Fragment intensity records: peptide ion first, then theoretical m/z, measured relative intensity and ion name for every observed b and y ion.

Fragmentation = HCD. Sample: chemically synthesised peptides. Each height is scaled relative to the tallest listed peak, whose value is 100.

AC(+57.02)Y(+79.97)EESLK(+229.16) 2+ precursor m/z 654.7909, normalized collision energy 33
232.075	43	b2
376.276	100	y1
475.105	41	b3
489.360	48	y2
576.392	87	y3
604.147	20	b4
619.272	18	y7++
705.434	61	y4
733.190	10	b5
834.477	43	y5
1077.507	47	y6

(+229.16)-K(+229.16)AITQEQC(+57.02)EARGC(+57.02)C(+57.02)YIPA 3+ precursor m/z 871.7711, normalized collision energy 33
187.108	100	y2
294.218	1	b1++
300.192	3	y3
329.736	4	b2++
386.278	6	b3++
436.802	4	b4++
500.831	4	b5++
565.353	7	b6++
587.428	5	b1
629.382	5	b7++
658.465	3	b2
771.549	3	b3
773.919	4	b9++
809.437	2	b10++
887.488	2	b11++
996.014	2	b13++
1000.656	1	b5
1076.029	9	b14++
1129.698	1	b6
1214.103	6	b16++

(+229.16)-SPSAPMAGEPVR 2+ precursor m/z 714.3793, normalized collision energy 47
175.119	100	y1
274.187	4	y2
317.202	76	b1
371.240	94	y3
414.255	2	b2
500.283	6	y4
501.287	36	b3
572.324	69	b4
628.341	12	y6
669.377	3	b5
759.382	7	y7
800.417	12	b6
856.435	18	y8
871.455	3	b7
927.472	6	y9
928.476	8	b8
1014.504	6	y10
1057.519	3	b9
1111.556	17	y11

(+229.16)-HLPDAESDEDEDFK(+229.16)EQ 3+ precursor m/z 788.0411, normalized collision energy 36
147.076	4	y1
240.660	2	b2++
289.187	3	b3++
346.700	56	b4++
367.229	69	b1
382.219	32	b5++
446.740	23	b6++
480.313	100	b2
490.256	7	b7++
547.769	18	b8++
612.291	4	b9++
633.377	22	y3
669.804	6	b10++
692.393	31	b4
763.430	18	b5
780.445	20	y4
791.839	2	b12++
892.473	15	b6
895.472	16	y5
979.505	3	b7
1024.515	6	y6
1094.532	7	b8
1108.523	1	b15++
1139.542	8	y7
1223.574	2	b9
1268.584	2	y8
1338.601	2	b10
1383.611	2	y9
1470.643	1	y10

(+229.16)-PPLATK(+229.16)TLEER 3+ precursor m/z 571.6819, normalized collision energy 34
175.119	65	y1
304.162	100	y2
327.223	5	b1
433.204	2	y3
502.801	3	y6++
533.855	19	b6++
537.360	10	b3
546.288	3	y4
553.324	8	y7++
584.379	30	b7++
588.843	6	y8++
608.397	9	b4
640.921	23	b8++
645.385	4	y9++
647.336	5	y5
693.911	47	y10++
705.442	91	b9++
709.445	2	b5
769.963	44	b10++
1105.641	2	y7
1176.679	3	y8
1289.763	2	y9
1386.815	8	y10

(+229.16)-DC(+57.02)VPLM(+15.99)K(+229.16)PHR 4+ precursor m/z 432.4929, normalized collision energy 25
175.119	3	y1
345.197	4	b1
375.225	20	y7+++
383.748	3	y4++
409.231	5	y3
457.266	14	y5++
505.228	51	b2
513.808	12	y6++
562.334	100	y7++
604.296	17	b3

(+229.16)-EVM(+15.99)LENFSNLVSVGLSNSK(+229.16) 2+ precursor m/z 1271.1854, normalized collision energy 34
359.213	29	b1
376.276	38	y1
458.281	37	b2
463.308	20	y2
560.332	5	y9++
577.351	22	y3
605.317	22	b3
664.383	37	y4
718.401	14	b4
777.467	9	y5
834.488	100	y6
847.443	22	b5
933.557	26	y7
961.486	19	b6
1020.589	92	y8
1108.555	13	b7
1119.657	29	y9
1195.587	8	b8
1232.741	13	y10
1309.630	6	b9
1346.784	14	y11
1433.816	13	y12
1521.782	9	b11
1580.885	7	y13
1694.927	6	y14

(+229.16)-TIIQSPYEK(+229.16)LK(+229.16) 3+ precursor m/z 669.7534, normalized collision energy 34
331.218	74	b1
376.276	65	y1
423.812	61	y3++
444.302	78	b2
488.334	22	y4++
489.360	39	y2
557.386	61	b3
569.865	4	y5++
618.392	100	y6++
661.908	70	y7++
685.445	52	b4
725.937	52	y8++
759.950	30	b9++
772.477	39	b5
782.479	65	y9++
816.492	17	b10++
839.021	35	y10++
846.618	9	y3
975.660	9	y4
1138.724	4	y5
1161.635	9	b8
1235.776	13	y6
1322.808	9	y7

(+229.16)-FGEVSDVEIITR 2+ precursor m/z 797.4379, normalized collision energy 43
175.119	100	y1
276.167	14	y2
377.239	26	b1
389.251	5	y3
434.260	14	b2
502.335	36	y4
563.303	45	b3
631.377	5	y5
662.371	14	b4
730.446	47	y6
749.403	9	b5
864.430	84	b6
932.505	6	y8
963.498	18	b7
1031.573	9	y9
1092.541	36	b8
1217.637	12	y11

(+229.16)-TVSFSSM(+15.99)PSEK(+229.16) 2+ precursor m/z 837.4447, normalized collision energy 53
331.218	100	b1
376.276	24	y1
430.286	40	b2
505.318	10	y2
517.318	38	b3
592.350	4	y3
664.387	9	b4
689.403	9	y4
751.419	8	b5
838.451	1	b6

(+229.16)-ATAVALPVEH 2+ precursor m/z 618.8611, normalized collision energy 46
156.077	100	y1
285.119	10	y2
301.207	19	b1
384.188	2	y3
402.255	25	b2
473.292	66	b3
481.241	2	y4
572.361	67	b4
643.398	60	b5
756.482	10	b6

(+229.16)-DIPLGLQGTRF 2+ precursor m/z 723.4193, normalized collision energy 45
322.187	3	y2
345.197	100	b1
423.235	1	y3
458.281	26	b2
480.257	3	y4
555.334	5	b3
608.315	2	y5
668.418	5	b4
725.440	17	b5
778.421	3	y7
838.524	3	b6
891.505	2	y8
988.557	8	y9
1101.641	9	y10

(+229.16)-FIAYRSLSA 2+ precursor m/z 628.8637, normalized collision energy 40
177.087	36	y2
377.239	68	b1
440.766	34	b5++
484.282	11	b6++
490.323	56	b2
533.304	5	y5
540.824	3	b7++
561.360	100	b3
584.340	9	b8++
696.367	10	y6
724.423	35	b4
767.405	22	y7
880.489	28	y8